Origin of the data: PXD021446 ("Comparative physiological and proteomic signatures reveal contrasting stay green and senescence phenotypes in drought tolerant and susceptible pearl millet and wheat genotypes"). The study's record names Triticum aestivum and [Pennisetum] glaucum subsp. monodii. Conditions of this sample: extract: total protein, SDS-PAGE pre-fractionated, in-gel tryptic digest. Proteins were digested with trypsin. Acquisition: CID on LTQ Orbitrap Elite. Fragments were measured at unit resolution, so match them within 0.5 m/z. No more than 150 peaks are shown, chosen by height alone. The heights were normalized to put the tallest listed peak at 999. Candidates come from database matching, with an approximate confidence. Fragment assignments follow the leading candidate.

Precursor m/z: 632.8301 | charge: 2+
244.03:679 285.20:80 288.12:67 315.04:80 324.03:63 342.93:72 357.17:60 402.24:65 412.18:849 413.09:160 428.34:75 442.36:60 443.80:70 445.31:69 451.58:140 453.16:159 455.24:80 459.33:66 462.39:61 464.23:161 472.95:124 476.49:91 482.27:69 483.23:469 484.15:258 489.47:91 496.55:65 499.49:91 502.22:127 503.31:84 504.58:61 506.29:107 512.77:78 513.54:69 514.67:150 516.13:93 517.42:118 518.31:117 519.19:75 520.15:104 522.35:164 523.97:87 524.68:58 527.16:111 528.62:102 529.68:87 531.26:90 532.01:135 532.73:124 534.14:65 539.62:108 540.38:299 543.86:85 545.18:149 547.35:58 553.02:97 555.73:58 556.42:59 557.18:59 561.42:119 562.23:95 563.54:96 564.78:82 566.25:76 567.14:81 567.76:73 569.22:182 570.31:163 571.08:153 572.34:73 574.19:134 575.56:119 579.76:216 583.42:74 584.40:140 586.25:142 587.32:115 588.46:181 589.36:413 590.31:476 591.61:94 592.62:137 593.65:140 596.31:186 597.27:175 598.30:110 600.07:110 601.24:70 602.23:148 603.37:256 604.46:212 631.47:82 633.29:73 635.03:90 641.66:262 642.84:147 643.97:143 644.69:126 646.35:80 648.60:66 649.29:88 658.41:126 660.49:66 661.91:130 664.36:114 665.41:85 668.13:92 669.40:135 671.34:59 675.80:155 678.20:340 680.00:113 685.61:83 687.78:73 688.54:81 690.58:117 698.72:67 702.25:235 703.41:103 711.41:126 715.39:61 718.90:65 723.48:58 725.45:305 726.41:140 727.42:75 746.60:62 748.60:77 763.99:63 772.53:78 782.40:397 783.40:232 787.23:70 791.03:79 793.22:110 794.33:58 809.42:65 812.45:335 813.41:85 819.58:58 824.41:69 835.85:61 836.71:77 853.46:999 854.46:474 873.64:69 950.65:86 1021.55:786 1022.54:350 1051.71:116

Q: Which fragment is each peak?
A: y3 = 244.03, y5 = 412.18, y5 isotope = 413.09, b6 = 453.16, y6 = 483.23, b7 = 540.38, y7 = 596.31, b8 = 669.40, y8 = 725.45, y8 isotope = 726.41, b9 = 782.40, b9 isotope = 783.40, y9 = 812.45, y9 isotope = 813.41, b10 = 853.46, b10 isotope = 854.46, b12 = 1021.55, b12 isotope = 1022.54

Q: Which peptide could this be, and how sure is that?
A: AAAPAASELAPAPGA
Confidence: very strong, 99%